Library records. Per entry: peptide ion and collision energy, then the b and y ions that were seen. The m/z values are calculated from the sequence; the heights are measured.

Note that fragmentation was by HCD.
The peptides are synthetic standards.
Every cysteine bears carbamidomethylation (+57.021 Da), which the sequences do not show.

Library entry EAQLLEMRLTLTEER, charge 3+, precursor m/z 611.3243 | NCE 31
BEGIN PEAKS
(175.119,7) = y1;
(201.087,3) = b2;
(304.162,14) = y2;
(329.146,7) = b3;
(433.204,2) = y3;
(442.230,2) = b4;
(509.288,4) = y8++;
(534.252,8) = y4;
(574.808,41) = y9++;
(639.330,70) = y10++;
(647.336,8) = y5;
(695.872,100) = y11++;
(748.384,6) = y6;
(752.414,69) = y12++;
(816.443,28) = y13++;
(851.961,6) = y14++;
(861.468,5) = y7
END PEAKS

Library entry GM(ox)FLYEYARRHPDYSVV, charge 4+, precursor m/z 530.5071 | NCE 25
BEGIN PEAKS
(118.086,100) = y1;
(205.064,40) = b2;
(217.155,4) = y2;
(352.133,19) = b3;
(465.217,7) = b4;
(551.593,7) = b13+++;
(552.271,3) = y13+++;
(605.947,12) = b14+++;
(634.958,63) = b15+++;
(667.981,8) = b16+++;
(720.846,6) = b11++;
(746.371,2) = y12++;
(769.372,10) = b12++;
(826.886,8) = b13++;
(827.902,8) = y13++;
(908.417,7) = b14++;
(951.933,92) = b15++
END PEAKS

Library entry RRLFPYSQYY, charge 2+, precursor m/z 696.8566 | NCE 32
BEGIN PEAKS
(182.081,31) = y1;
(313.210,8) = b2;
(335.711,4) = b5++;
(345.145,49) = y2;
(417.243,12) = b6++;
(426.294,4) = b3;
(460.759,30) = b7++;
(524.788,100) = b8++;
(573.362,13) = b4;
(606.320,47) = b9++;
(820.351,16) = y6;
(833.478,6) = b6;
(920.510,6) = b7;
(967.420,7) = y7;
(1048.569,18) = b8;
(1236.605,5) = y9
END PEAKS

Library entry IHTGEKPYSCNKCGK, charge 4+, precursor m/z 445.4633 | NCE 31
BEGIN PEAKS
(147.113,5) = y1;
(182.586,1) = y3++;
(204.134,10) = y2;
(246.634,2) = y4++;
(251.150,59) = b2;
(352.198,7) = b3;
(364.165,26) = y3;
(371.832,49) = y9+++;
(383.670,5) = y6++;
(409.219,1) = b4;
(414.530,3) = y10+++;
(427.186,21) = y7++;
(463.740,2) = b8++;
(476.552,11) = y12+++;
(492.260,12) = y4;
(508.718,33) = y8++;
(510.234,52) = y13+++;
(525.906,1) = b13+++;
(538.262,13) = b5;
(544.913,5) = b14+++;
(555.921,33) = y14+++;
(557.244,100) = y9++;
(606.303,9) = y5;
(621.292,14) = y10++;
(644.293,2) = b11++;
(666.357,4) = b6;
(685.813,4) = y11++;
(714.324,16) = y12++;
(764.848,9) = y13++;
(766.333,11) = y6;
(853.365,27) = y7;
(1016.429,10) = y8;
(1113.482,11) = y9
END PEAKS

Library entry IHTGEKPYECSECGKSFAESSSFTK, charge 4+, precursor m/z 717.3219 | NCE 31
BEGIN PEAKS
(147.113,14) = y1;
(248.160,14) = y2;
(251.150,96) = b2;
(352.198,18) = b3;
(395.229,4) = y3;
(482.261,6) = y4;
(538.262,5) = b5;
(621.938,7) = b16+++;
(638.314,6) = y12++;
(656.325,15) = y6;
(666.357,9) = b6;
(734.310,14) = y19+++;
(777.009,7) = y20+++;
(785.368,20) = y7;
(826.367,12) = y15++;
(839.030,14) = y22+++;
(856.405,29) = y8;
(872.712,100) = y23+++;
(873.709,54) = b23+++;
(906.382,19) = y16++;
(970.904,13) = y17++;
(1003.473,23) = y9;
(1090.505,32) = y10;
(1100.962,32) = y19++
END PEAKS

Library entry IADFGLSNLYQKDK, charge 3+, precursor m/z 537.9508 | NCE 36
BEGIN PEAKS
(147.113,21) = y1;
(185.128,50) = b2;
(262.140,41) = y2;
(300.155,26) = b3;
(341.182,1) = y5++;
(390.235,54) = y3;
(397.724,2) = y6++;
(454.745,5) = y7++;
(498.261,18) = y8++;
(504.245,11) = b5;
(518.293,37) = y4;
(554.803,10) = y9++;
(583.314,30) = y10++;
(656.848,33) = y11++;
(681.357,77) = y5;
(714.362,13) = y12++;
(749.880,14) = y13++;
(794.441,30) = y6;
(818.404,5) = b8;
(908.484,36) = y7;
(995.516,100) = y8;
(1108.600,14) = y9;
(1165.621,40) = y10;
(1312.690,3) = y11
END PEAKS

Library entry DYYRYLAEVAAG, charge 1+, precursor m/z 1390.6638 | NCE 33
BEGIN PEAKS
(279.098,13) = b2;
(442.161,9) = b3;
(598.262,32) = b4;
(761.325,7) = b5;
(874.409,9) = b6;
(945.446,7) = b7;
(949.510,6) = y9;
(1074.489,44) = b8;
(1112.573,6) = y10;
(1173.557,8) = b9;
(1244.595,8) = b10;
(1275.637,100) = y11;
(1315.632,9) = b11
END PEAKS